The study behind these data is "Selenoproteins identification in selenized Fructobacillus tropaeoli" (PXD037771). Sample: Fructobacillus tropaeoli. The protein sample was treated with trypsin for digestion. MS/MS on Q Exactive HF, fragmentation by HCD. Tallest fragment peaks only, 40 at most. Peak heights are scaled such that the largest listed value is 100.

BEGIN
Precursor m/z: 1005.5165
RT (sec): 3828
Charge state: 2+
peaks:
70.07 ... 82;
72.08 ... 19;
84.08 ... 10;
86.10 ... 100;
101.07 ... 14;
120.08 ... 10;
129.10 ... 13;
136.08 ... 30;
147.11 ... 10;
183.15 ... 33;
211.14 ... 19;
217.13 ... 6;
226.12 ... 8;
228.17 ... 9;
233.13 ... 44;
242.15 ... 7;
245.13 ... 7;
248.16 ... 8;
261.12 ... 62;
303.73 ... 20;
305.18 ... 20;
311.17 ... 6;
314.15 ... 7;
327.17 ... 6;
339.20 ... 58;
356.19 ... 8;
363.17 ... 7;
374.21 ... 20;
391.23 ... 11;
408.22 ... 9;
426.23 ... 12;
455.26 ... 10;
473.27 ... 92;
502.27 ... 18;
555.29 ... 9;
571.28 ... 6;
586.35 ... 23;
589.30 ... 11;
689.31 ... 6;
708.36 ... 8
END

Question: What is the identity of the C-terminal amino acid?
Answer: Lysine (K).

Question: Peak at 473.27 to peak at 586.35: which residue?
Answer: The interval measures 113.08 and matches leucine or isoleucine (L/I), residue mass 113.08.

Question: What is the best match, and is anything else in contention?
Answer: YPIQSFPFEVTDLPAGTK
Probability correct: 99%

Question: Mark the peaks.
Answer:
147.11	y1
248.16	y2
305.18	y3
473.27	y5
586.35	y6
261.12	b2
374.21	b3
502.27	b4
589.30	b5
129.10	y1-H2O
455.26	y5-H2O
356.19	b3-H2O
571.28	b5-H2O
233.13	a2
183.15	PI-CO internal
211.14	PI internal
217.13	FP-CO internal
226.12	PAG internal
242.15	IQ internal
245.13	FP internal
327.17	PAGT internal
339.20	PIQ internal
363.17	QSF internal
426.23	PIQS internal
689.31	PFEVTD internal
70.07	immonium P
72.08	immonium V
84.08	immonium K-NH3
86.10	immonium L/I
101.07	immonium Q
120.08	immonium F
136.08	immonium Y

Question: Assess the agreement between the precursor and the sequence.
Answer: Calculated m/z 1005.5146 implies an error of +1.9 ppm.